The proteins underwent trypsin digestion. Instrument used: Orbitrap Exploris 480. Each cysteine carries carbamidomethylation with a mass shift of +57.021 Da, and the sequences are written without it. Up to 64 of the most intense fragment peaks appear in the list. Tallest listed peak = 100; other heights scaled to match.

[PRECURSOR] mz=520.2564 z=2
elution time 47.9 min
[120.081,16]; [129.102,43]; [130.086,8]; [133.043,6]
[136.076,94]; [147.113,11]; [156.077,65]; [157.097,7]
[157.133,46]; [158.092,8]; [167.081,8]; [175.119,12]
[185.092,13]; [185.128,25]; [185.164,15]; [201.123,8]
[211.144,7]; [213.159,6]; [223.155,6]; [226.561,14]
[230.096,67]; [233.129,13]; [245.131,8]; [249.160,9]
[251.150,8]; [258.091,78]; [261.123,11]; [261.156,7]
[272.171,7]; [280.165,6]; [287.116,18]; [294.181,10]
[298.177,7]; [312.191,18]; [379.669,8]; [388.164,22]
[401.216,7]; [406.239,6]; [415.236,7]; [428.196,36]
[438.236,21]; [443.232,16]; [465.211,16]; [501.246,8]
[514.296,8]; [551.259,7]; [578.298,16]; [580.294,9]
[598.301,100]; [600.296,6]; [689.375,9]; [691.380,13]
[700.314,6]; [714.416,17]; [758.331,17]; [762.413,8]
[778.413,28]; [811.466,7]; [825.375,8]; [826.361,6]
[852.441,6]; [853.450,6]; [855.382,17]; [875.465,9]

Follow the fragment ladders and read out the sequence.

The precursor sits at m/z 520.2564 with charge 2+, so the neutral mass is 1038.498 Da.

y series, read from the C-terminus, beginning at water plus a proton (19.018):
y1 156.077: +137.059 = H
y2 287.116: +131.039 = M
y3 388.164: +101.048 = T
y4 501.246: +113.082 = L/I
y5 598.301: +97.055 = P
y6 758.331: +160.030 = C(+57.02)
y7 855.382: +97.051 = P
Delta mass, final y ion to intact peptide (MH+): 184.12 = a mass that would fit A + L/I

From these steps alone: <184.12>PCPLTMH. L stands for leucine or isoleucine, which have the same mass.

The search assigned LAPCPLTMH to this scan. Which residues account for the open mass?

LA accounts for the 184.12 gap (calc. 184.121).
Its calculated mass is 1038.499 Da, and the precursor gives 1038.498.

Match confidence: firm, 99%
Ions assigned: 133.04 [imm C(cam)], 156.08 [y1], 157.13 [a2], 185.13 [b2], 287.12 [y2], 294.18 [internal-PLT-H2O], 312.19 [internal-PLT], 379.67 [y6++], 388.16 [y3], 428.20 [y7++], 443.23 [internal-PLTM], 501.25 [y4], 580.29 [y5-H2O], 598.30 [y5], 700.31 [internal-PCPLTM], 758.33 [y6], 855.38 [y7]